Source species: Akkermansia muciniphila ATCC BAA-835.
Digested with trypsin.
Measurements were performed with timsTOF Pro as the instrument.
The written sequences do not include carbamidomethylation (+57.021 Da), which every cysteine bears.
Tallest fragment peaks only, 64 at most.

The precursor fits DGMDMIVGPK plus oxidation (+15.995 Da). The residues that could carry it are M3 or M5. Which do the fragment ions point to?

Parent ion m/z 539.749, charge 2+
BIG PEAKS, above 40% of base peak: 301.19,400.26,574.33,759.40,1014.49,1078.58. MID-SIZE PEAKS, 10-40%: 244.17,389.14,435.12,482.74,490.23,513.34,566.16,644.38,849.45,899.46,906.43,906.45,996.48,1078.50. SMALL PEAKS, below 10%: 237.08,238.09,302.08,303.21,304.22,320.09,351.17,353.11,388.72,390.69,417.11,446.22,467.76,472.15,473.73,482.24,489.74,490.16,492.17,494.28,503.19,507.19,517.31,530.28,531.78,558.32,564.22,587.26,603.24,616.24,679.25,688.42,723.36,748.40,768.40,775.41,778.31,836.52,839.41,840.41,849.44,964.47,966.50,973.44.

Take b4 at 435.12, y6 at 644.38 and y7 at 759.40: this evidence fits M3 and not M5. With the modification at M3, the peptide reads DGM[+15.9949]DMIVGPK.

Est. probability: 99%
Annotation: 244.17 = y2, 301.19 = y3, 302.08 = b3-H2O, 320.09 = b3, 400.26 = y4, 417.11 = b4-H2O, 435.12 = b4, 473.73 = y9-NH3 2+, 482.24 = y9 2+, 507.19 = M[+15.9949]DMI internal, 513.34 = y5, 566.16 = b5, 644.38 = y6, 679.25 = b6, 759.40 = y7, 778.31 = b7, 899.46 = y9-CH4SO, 906.45 = y8, 1078.50 = parent